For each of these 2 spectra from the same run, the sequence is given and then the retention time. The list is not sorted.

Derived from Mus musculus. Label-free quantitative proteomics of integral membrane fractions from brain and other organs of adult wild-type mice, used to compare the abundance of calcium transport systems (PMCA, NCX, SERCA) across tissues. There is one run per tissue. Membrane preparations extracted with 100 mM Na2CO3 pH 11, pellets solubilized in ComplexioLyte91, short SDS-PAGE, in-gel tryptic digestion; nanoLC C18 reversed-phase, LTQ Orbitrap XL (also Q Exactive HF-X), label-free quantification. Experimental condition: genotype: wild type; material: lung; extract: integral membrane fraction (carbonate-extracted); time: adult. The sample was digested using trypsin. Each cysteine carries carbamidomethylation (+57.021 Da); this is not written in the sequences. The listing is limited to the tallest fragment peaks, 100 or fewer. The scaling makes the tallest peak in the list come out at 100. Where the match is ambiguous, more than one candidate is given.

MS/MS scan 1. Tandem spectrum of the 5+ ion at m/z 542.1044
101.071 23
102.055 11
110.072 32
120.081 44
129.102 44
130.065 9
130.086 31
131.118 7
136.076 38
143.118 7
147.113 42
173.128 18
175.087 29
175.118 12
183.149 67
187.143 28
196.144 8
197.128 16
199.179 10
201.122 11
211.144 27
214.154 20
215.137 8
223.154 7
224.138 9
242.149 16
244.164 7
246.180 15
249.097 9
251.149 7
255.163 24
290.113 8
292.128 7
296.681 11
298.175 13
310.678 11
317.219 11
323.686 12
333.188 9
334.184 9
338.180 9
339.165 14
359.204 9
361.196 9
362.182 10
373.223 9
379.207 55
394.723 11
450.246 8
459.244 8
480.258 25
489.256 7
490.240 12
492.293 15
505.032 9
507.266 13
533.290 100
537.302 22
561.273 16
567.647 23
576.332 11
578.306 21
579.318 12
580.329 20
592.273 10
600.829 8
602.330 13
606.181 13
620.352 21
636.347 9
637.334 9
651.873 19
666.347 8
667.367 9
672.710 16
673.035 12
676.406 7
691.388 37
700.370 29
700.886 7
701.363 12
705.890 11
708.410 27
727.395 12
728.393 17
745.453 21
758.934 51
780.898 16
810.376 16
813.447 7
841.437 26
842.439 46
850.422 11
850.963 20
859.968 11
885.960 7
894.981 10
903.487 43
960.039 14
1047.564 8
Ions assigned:
* 147.113 = y1 +K
* 246.180 = y2 +V
* 317.219 = y3 +A
* 537.302 = y5 +GY
* 700.370 = y6 +Y
* 813.447 = y7 +I
* 1047.564 = y9 +PH
* 602.330 = y10^2+ +R
* 651.873 = y11^2+ +V
* 708.410 = y12^2+ +L
* 758.934 = y13^2+ +T
* 859.968 = y14^2+ +W(ox)
* 903.487 = y15^2+ +S
* 960.039 = y16^2+ +L
* 672.710 = y17^3+ +P
* 242.149 = b2 +LQ
* 379.207 = b3 +H
* 492.293 = b4 +I
* 620.352 = b5 +Q
* 310.678 = b5^2+
* 691.388 = b6 +A
* 394.723 = b7^2+ +P
* 129.102 = y1-18
* 130.086 = y1-17
* 850.963 = y14-18^2+
* 894.981 = y15-17^2+
* 224.138 = b2-18
* 361.196 = b3-18
* 362.182 = b3-17
* 637.334 = b11-18^2+
* 214.154 = a2
* 292.128 = internal GYA
* 298.175 = internal PLS
* 450.246 = internal HIQA
* 507.266 = internal QHIQ
* 101.071 = Q immonium
* 110.072 = H immonium
* 136.076 = Y immonium
Proposed sequence: LQHIQAPLSW(ox)TLVRPHIYGYAVK (0.90)
RT (min): 96.8

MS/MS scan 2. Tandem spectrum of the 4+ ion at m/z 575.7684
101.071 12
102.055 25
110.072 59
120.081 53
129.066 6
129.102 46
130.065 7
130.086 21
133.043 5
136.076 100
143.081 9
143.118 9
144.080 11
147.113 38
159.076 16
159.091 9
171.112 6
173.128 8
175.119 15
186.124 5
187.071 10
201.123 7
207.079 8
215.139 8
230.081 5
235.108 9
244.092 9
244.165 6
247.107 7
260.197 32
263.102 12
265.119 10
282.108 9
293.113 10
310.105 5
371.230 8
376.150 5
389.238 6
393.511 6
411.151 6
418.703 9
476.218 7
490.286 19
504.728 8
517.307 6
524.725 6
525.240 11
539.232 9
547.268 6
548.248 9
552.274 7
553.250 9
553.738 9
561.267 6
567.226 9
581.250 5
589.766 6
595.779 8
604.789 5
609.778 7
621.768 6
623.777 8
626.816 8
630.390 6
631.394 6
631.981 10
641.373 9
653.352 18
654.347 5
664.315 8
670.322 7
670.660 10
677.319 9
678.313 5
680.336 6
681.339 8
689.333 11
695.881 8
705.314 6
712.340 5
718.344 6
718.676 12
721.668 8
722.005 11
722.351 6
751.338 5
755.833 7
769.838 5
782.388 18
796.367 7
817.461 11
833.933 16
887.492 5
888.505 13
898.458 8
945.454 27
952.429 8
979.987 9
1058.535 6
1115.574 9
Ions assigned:
* 147.113 = y1 +K
* 260.197 = y2 +L
* 389.238 = y3 +E
* 490.286 = y4 +T
* 653.352 = y5 +Y
* 782.388 = y6 +E
* 945.454 = y7 +Y
* 1058.535 = y8 +L
* 1115.574 = y9 +G
* 626.816 = y10^2+ +H
* 631.981 = y16^3+
* 670.322 = y17^3+ +N(deam)
* 689.333 = y18^3+ +G
* 718.344 = y19^3+ +S
* 524.725 = b10^2+
* 621.768 = b12^2+ +HG
* 678.313 = b13^2+ +L
* 129.102 = y1-18
* 130.086 = y1-17
* 371.230 = y3-18
* 207.079 = a2
* 102.055 = E immonium
* 110.072 = H immonium
* 136.076 = Y immonium
* 670.660 = y17^3+ 13C
* 718.676 = y19^3+ 13C
Proposed sequence: M(ox)SGN(deam)GRELGEHGLYEYTELK (0.85)
RT (min): 88.9